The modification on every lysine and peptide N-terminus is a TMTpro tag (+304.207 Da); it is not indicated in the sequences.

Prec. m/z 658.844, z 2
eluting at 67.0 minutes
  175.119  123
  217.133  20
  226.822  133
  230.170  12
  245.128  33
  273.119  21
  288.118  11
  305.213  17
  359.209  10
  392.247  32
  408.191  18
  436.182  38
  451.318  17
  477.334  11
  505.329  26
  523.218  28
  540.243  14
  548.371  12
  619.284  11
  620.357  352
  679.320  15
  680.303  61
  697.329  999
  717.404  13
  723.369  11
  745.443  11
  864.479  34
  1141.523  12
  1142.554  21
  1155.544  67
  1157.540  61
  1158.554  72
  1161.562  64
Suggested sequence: SLDPFYDR
Assignment confidence: 0.98
Modified residues: only the fixed ones
Backbone bonds with an ion: 6 of 7
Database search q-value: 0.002
Species: Bdellovibrio bacteriovorus
Marked peaks:
  175.119  123 y1
  217.133  20 internal PF-CO
  226.822  133 ?
  230.170  12 ?
  245.128  33 internal PF
  273.119  21 y2-NH3
  288.118  11 ?
  305.213  17 tag ion
  359.209  10 ?
  392.247  32 b1
  408.191  18 internal PFY
  436.182  38 y3-NH3
  451.318  17 ?
  477.334  11 a2
  505.329  26 b2
  523.218  28 internal DPFY
  540.243  14 ?
  548.371  12 ?
  619.284  11 ?
  620.357  352 b3
  679.320  15 y5-H2O
  680.303  61 y5-NH3
  697.329  999 y5
  717.404  13 b4
  723.369  11 ?
  745.443  11 ?
  864.479  34 b5
  1141.523  12 ?
  1142.554  21 b7
  1155.544  67 ?
  1157.540  61 ?
  1158.554  72 ?
  1161.562  64 ?

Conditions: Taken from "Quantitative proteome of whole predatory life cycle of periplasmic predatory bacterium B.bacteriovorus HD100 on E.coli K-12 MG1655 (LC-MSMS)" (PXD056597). Sample: Bdellovibrio bacteriovorus HD100. Recorded for this sample: strain: HD100 and K-12 MG1655; material: cell pellet; genotype: wild type; medium: Ca/HEPES buffer. Proteolytic enzyme: trypsin. The experiment used Orbitrap Fusion Lumos as its mass spectrometer.